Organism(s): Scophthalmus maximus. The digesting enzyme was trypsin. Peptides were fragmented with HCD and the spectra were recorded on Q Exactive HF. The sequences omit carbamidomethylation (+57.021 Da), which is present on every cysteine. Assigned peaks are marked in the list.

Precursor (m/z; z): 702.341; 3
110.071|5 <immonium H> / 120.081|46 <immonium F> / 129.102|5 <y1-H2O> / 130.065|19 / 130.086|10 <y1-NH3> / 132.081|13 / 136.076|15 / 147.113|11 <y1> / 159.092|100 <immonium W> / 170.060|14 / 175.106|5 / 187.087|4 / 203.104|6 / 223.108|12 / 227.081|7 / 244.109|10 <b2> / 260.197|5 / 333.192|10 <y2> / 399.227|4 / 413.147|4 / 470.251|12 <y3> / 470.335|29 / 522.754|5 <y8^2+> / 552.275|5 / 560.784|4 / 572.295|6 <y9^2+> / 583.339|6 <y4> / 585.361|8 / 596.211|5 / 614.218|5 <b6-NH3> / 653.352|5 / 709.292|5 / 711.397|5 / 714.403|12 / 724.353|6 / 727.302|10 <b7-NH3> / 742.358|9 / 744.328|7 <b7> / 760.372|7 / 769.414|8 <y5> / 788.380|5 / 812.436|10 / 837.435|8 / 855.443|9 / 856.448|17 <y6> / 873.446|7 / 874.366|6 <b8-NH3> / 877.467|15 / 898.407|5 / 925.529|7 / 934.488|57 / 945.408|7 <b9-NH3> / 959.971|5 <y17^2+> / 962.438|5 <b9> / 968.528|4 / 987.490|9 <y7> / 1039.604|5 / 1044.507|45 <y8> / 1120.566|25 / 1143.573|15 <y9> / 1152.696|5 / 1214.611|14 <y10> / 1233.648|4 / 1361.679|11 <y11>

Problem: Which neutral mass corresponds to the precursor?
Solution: In daltons, 2104.001, from (m/z − 1.00728) × 3.

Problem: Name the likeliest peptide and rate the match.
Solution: {"WGADNSLFAVGMSWLHWK": "99%"}